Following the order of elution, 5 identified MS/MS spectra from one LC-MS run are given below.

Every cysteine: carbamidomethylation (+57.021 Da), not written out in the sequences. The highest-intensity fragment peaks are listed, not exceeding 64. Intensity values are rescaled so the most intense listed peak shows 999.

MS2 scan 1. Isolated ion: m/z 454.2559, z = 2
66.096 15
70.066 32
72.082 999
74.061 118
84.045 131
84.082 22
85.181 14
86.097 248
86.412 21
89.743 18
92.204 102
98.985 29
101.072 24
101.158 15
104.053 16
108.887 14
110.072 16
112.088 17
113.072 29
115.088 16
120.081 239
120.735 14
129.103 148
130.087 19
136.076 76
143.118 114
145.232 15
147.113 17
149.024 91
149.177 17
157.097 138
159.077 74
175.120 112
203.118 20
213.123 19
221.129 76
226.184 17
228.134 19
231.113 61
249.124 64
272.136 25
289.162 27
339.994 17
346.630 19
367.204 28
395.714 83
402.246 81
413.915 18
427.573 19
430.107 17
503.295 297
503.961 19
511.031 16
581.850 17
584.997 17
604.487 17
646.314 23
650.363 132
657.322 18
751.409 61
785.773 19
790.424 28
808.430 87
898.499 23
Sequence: VGTFTLNR
ID confidence: confident
Modified residues: none
Explained intensity: 73%
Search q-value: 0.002
Assigned peaks:
| m/z | ion |
|---|---|
| 72.082 | V immonium |
| 74.061 | T immonium |
| 86.097 | L/I immonium |
| 112.088 | R-NH3 immonium |
| 120.081 | F immonium |
| 129.103 | a2+ |
| 157.097 | b2+ |
| 159.077 | internal-GT |
| 175.120 | y1+ |
| 221.129 | internal-TF-CO |
| 228.134 | internal-LN |
| 231.113 | internal-TF-H2O |
| 249.124 | internal-TF |
| 272.136 | y2-NH3+ |
| 289.162 | y2+ |
| 367.204 | y6-H2O++ |
| 395.714 | y7-H2O++ |
| 402.246 | y3+ |
| 503.295 | y4+ |
| 650.363 | y5+ |
| 751.409 | y6+ |
| 790.424 | y7-H2O+ |
| 808.430 | y7+ |

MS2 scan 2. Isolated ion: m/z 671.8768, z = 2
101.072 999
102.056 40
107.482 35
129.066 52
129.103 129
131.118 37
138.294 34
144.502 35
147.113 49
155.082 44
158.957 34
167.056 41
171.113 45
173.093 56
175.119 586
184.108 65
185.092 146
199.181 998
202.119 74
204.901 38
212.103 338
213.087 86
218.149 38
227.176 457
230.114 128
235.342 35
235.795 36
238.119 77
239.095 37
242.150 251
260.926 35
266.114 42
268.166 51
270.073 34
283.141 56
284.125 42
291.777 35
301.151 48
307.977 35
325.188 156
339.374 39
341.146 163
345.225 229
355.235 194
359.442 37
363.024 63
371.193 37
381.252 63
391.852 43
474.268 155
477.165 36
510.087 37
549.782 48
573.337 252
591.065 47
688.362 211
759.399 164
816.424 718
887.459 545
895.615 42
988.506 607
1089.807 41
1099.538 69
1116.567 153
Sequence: LLQTAGADVEAVR
ID confidence: confident
Modified residues: none
Explained intensity: 79%
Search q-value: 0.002
Assigned peaks:
| m/z | ion |
|---|---|
| 101.072 | Q immonium |
| 102.056 | E immonium |
| 129.066 | internal-AG |
| 155.082 | internal-TA-H2O |
| 171.113 | internal-AV |
| 173.093 | internal-TA |
| 175.119 | y1+ |
| 199.181 | a2+ |
| 202.119 | internal-QT-CO |
| 212.103 | internal-QT-H2O |
| 227.176 | b2+ |
| 230.114 | internal-QT |
| 242.150 | internal-LQ |
| 283.141 | internal-QTA-H2O |
| 301.151 | internal-QTA |
| 345.225 | y3+ |
| 355.235 | b3+ |
| 474.268 | y4+ |
| 549.782 | y11-H2O++ |
| 573.337 | y5+ |
| 688.362 | y6+ |
| 759.399 | y7+ |
| 816.424 | y8+ |
| 887.459 | y9+ |
| 988.506 | y10+ |
| 1099.538 | y11-NH3+ |
| 1116.567 | y11+ |

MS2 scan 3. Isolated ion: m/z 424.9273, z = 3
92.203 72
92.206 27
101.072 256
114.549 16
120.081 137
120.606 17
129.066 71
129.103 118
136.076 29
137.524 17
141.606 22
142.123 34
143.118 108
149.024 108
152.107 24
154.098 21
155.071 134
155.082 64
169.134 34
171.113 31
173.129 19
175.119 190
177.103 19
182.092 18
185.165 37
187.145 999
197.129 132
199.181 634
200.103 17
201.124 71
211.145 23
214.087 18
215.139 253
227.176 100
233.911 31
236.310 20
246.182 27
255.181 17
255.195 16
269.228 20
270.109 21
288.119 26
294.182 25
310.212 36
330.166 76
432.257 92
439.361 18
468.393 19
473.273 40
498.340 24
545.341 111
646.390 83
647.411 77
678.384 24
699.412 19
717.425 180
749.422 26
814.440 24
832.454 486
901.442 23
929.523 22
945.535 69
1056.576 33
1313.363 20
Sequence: ILTLDATLKER
ID confidence: confident
Modified residues: none
Explained intensity: 39%
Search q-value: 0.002
Assigned peaks:
| m/z | ion |
|---|---|
| 175.119 | y1+ |
| 199.181 | a2+ |
| 227.176 | b2+ |
| 270.109 | internal-DAT-H2O |
| 288.119 | internal-DAT |
| 310.212 | b3-H2O+ |
| 330.166 | internal-TLD |
| 432.257 | y3+ |
| 473.273 | y8++ |
| 545.341 | y4+ |
| 646.390 | y5+ |
| 699.412 | y6-H2O+ |
| 717.425 | y6+ |
| 814.440 | y7-H2O+ |
| 832.454 | y7+ |
| 945.535 | y8+ |

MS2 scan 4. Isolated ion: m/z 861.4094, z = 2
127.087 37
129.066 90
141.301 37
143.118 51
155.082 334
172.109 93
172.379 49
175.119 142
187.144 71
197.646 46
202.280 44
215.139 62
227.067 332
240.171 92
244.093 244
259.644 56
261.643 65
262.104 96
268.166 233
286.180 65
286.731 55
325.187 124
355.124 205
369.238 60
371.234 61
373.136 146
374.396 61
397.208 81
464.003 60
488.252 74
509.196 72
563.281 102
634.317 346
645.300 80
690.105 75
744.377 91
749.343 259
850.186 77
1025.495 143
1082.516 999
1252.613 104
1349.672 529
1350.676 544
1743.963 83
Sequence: EDQPGLGYLDVTSGDR
ID confidence: probable
Modified residues: none
Explained intensity: 73%
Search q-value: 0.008
Assigned peaks:
| m/z | ion |
|---|---|
| 127.087 | internal-PG-CO |
| 155.082 | internal-PG |
| 175.119 | y1+ |
| 227.067 | b2-H2O+ |
| 244.093 | internal-DQ |
| 268.166 | internal-PGL |
| 325.187 | internal-PGLG |
| 355.124 | b3-H2O+ |
| 373.136 | b3+ |
| 488.252 | internal-PGLGY |
| 509.196 | b5-H2O+ |
| 634.317 | y6+ |
| 749.343 | y7+ |
| 1025.495 | y9+ |
| 1082.516 | y10+ |
| 1252.613 | y12+ |
| 1349.672 | y13+ |
| 1350.676 | y13+ isotope |

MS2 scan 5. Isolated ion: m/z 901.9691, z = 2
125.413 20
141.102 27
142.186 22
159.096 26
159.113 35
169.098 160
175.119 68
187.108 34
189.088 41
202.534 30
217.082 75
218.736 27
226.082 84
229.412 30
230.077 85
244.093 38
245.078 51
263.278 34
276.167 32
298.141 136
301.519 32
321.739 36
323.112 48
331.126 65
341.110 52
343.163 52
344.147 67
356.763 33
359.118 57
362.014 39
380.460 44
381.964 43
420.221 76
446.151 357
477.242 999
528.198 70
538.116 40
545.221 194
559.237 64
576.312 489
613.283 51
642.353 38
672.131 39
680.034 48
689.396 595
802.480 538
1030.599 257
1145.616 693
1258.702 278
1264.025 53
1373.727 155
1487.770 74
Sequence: VSENDIDEVILVGGSTR
ID confidence: confident
Modified residues: none
Explained intensity: 88%
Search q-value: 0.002
Assigned peaks:
| m/z | ion |
|---|---|
| 159.113 | a2+ |
| 169.098 | b2-H2O+ |
| 175.119 | y1+ |
| 187.108 | b2+ |
| 189.088 | internal-ST |
| 217.082 | internal-SE |
| 226.082 | internal-EN-H2O |
| 230.077 | internal-ND |
| 244.093 | internal-EN |
| 245.078 | internal-DE |
| 276.167 | y2+ |
| 298.141 | b3-H2O+ |
| 331.126 | internal-SEN |
| 341.110 | internal-END-H2O |
| 343.163 | internal-NDI |
| 344.147 | internal-DID |
| 359.118 | internal-END |
| 420.221 | y4+ |
| 446.151 | internal-SEND |
| 477.242 | y5+ |
| 528.198 | b5-NH3+ |
| 545.221 | b5+ |
| 576.312 | y6+ |
| 689.396 | y7+ |
| 802.480 | y8+ |
| 1030.599 | y10+ |
| 1145.616 | y11+ |
| 1258.702 | y12+ |
| 1373.727 | y13+ |
| 1487.770 | y14+ |

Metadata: The proteins had been digested by trypsin. MS instrument: Q Exactive | fragmentation: HCD.